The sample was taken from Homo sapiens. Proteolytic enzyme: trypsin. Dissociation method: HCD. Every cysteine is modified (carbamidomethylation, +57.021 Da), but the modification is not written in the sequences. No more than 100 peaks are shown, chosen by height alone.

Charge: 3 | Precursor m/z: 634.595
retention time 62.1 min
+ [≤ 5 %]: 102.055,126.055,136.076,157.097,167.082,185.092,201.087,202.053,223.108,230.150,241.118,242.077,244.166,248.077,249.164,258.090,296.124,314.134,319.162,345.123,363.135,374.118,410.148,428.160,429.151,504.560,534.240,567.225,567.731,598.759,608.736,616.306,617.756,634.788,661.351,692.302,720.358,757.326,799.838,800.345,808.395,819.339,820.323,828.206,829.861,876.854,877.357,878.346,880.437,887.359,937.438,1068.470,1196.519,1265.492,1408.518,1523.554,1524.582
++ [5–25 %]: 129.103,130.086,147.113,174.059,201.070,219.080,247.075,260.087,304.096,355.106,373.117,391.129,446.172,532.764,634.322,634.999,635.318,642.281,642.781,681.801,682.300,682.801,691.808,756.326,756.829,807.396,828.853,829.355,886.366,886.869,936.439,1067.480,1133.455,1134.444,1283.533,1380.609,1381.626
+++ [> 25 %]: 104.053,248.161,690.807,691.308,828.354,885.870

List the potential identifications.
MDGSMPSEMESSRNDTK - almost certain

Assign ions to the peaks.
690.81 y12^2, 691.31 y12^2 13C, 104.05 imm M, 828.35 y15^2, 248.16 y2, 885.87 y16^2, 828.85 y15^2 13C, 886.37 y16^2 13C, 247.08 b2, 691.81 y12^2 13C2, 756.33 y13^2, 1380.61 y12, 373.12 b4-18, 147.11 y1, 219.08 a2, 829.36 y15^2 13C2, 129.10 y1-18, 756.83 y13^2 13C, 260.09 int. DGS, 807.40 y7, 1067.48 y9, 681.80 y12-18^2, 682.30 y12-18^2 13C, 642.28 y11^2, 886.87 y16^2 13C2, 304.10 b3, 130.09 y1-17, 391.13 b4, 936.44 y8, 682.80 y12-18^2 13C2, 642.78 y11^2 13C, 242.08 int. DGS-18, 296.12 int. PSE-18, 314.13 int. PSE, 757.33 y13^2 13C2, 230.15 y2-18, 877.36 y16-17^2, 1408.52 b13-17, 800.35 y14^2 13C, 157.10 int. PS-28, 102.06 imm E, 185.09 int. PS, 808.40 y7 13C, 248.08 b2 13C, 249.16 y2 13C, 598.76 y10^2, 799.84 y14^2, 534.24 y9^2, 829.86 y15^2 13C3, 1196.52 y10, 876.85 y16-18^2, 616.31 y5-17, 937.44 y8 13C, 167.08 int. PS-18, 363.14 a4, 720.36 y6, 374.12 b4-18 13C